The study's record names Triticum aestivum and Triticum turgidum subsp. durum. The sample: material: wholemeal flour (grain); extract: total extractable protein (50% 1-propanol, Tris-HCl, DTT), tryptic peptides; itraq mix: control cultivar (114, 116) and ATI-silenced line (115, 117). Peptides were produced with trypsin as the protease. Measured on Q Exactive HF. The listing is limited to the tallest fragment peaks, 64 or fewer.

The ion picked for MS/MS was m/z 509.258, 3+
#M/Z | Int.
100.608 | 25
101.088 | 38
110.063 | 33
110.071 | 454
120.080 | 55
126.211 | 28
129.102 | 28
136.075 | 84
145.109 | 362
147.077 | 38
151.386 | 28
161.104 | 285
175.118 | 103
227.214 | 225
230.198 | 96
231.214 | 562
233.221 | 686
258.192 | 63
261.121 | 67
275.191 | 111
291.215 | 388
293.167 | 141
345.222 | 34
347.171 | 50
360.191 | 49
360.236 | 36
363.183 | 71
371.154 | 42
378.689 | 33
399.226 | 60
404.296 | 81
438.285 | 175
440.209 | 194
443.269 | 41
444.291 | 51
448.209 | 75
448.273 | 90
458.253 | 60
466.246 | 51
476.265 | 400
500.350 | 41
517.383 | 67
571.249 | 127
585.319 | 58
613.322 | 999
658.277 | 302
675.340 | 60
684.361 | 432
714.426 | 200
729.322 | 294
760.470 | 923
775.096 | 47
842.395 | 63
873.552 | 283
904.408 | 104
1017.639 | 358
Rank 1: [+144.1021]-MSLHALASMC[+45.9877]K[+144.1021]
Estimated probability: 0.99
Modified residues: an iTRAQ 4-plex tag on the N-terminus, methylthio (MMTS) blocking on C10 and an iTRAQ 4-plex tag on K11
Formula: C58[13C]6H112N16[15N]2O16S4
Theoretical neutral mass: 1524.7529 Da
Matched intensity: 44%
Bonds covered: 9 of 10
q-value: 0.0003
Protein: Bifunctional inhibitor/plant lipid transfer protein/seed storage helical domain-containing protein (LOC123150303, A0A3B6RB62)
Protein's organism: Triticum aestivum
Assignments: {"imm. H": 110.071, "whole tag": 145.109, "y_1": 291.215, "b_2": 363.183, "b_6++": 399.226, "y_2": 440.209, "a_3": 448.273, "b_3-H2O": 458.253, "b_3": 476.265, "y_3": 571.249, "b_4": 613.322, "y_4": 658.277, "b_5": 684.361, "y_5": 729.322, "y_6": 842.395}